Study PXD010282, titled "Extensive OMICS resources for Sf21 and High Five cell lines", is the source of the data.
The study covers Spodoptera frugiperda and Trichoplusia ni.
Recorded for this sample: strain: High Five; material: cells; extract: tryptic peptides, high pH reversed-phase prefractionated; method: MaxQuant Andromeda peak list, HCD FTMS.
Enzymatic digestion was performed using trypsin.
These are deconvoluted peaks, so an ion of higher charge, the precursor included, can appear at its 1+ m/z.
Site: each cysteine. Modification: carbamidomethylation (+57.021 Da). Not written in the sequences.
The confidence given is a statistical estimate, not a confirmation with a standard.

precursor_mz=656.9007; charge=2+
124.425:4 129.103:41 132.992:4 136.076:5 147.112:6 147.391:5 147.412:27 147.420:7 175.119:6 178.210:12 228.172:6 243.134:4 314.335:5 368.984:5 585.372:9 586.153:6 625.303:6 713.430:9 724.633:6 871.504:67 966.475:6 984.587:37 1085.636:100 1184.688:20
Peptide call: KVTLGTQPTVLR (near certain)
Mass error: -0.4 ppm
Explained intensity: 63%
Backbone bonds with an ion: 7 of 11
Precursor neutral mass: 1311.787 Da
Assignments: {"y1": 175.119, "y5": 585.372, "y6": 713.430, "y8": 871.504, "y9": 984.587, "y10": 1085.636, "y11": 1184.688, "b2": 228.172}